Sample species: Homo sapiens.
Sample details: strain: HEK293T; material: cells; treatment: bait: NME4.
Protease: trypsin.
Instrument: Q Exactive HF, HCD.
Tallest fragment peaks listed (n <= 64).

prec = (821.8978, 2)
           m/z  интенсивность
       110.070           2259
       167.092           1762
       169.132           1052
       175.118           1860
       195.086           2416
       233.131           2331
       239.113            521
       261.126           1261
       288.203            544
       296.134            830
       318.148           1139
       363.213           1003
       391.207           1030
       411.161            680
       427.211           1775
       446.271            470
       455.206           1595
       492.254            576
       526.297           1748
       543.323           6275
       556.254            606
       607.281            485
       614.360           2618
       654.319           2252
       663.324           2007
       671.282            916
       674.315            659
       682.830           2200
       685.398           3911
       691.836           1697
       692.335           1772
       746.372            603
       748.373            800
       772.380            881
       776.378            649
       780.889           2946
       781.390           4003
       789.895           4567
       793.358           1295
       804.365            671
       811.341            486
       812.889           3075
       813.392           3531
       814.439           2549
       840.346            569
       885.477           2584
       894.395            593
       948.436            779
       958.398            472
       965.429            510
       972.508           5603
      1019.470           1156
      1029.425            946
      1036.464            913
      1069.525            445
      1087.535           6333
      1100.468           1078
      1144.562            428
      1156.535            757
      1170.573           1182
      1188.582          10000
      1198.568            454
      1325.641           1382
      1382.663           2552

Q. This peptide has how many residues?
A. Number of residues: 16.

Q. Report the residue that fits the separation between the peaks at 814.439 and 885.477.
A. The gap is 71.038, which matches alanine (A), residue mass 71.037.

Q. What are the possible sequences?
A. M(+15.99)IGHTDSAEAAPGTIR
Confidence: high

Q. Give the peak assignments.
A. 110.070 is Imm-H | 167.092 is internal GH-CO | 175.118 is y1 | 195.086 is internal GH | 233.131 is a2 | 239.113 is internal HT | 261.126 is b2 | 288.203 is y2 | 296.134 is internal GHT | 318.148 is b3 | 391.207 is b4-CH4SO | 411.161 is internal GHTD | 427.211 is a4 | 446.271 is y4 | 455.206 is b4 | 492.254 is b5-CH4SO | 526.297 is y5-NH3 | 543.323 is y5 | 556.254 is b5 | 607.281 is b6-CH4SO | 614.360 is y6 | 654.319 is y13-H2O 2+ | 663.324 is y13 2+ | 671.282 is b6 | 682.830 is y14-H2O 2+ | 685.398 is y7 | 691.836 is y14 2+ | 692.335 is y14 2+ iso1 | 748.373 is y15 2+ | 789.895 is p-CH4SO 2+ | 811.341 is b8-H2O | 812.889 is p-H2O 2+ | 813.392 is p-H2O 2+ iso1 | 814.439 is y8 | 885.477 is y9 | 894.395 is b9-CH4SO | 958.398 is b9 | 965.429 is b10-CH4SO | 972.508 is y10 | 1029.425 is b10 | 1036.464 is b11-CH4SO | 1069.525 is y11-H2O | 1087.535 is y11 | 1100.468 is b11 | 1170.573 is y12-H2O | 1188.582 is y12 | 1325.641 is y13 | 1382.663 is y14

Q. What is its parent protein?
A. Nucleoside diphosphate kinase, mitochondrial (NME4, O00746), residues 123 to 138.

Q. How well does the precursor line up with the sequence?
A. Calculated m/z: 821.8963; error: +1.8 ppm.

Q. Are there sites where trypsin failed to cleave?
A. Missed cleavages: none.